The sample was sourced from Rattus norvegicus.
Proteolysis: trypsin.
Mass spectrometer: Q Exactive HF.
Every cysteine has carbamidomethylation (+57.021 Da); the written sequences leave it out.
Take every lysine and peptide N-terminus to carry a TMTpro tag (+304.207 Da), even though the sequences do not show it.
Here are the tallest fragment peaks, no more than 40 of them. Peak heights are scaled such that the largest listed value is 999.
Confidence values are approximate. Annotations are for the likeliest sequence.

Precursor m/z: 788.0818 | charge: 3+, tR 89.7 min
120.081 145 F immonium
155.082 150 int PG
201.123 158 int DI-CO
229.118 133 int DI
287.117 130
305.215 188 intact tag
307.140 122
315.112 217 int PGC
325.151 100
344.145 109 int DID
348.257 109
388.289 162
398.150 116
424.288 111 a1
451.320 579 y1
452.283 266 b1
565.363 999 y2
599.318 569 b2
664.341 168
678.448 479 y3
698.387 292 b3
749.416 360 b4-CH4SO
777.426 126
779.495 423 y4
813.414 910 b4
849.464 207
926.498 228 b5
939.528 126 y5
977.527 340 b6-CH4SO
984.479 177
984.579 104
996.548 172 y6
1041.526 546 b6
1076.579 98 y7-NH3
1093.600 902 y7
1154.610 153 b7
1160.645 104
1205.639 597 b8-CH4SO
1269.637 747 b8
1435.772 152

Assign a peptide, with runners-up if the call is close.
* FM[+15.9949]VDIDLDPGCTLNK - very high, 99%

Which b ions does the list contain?
b1, b2, b3, b4, b5, b6, b7 and b8.

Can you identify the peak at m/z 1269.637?
m/z 1269.637 is labelled b8, which refers to the first 8 residues (FMVDIDLD), charge 1+.

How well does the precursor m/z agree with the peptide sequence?
The calculated m/z equals 788.0808; accordingly, the error equals +1.3 ppm.

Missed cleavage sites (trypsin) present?
Zero missed sites.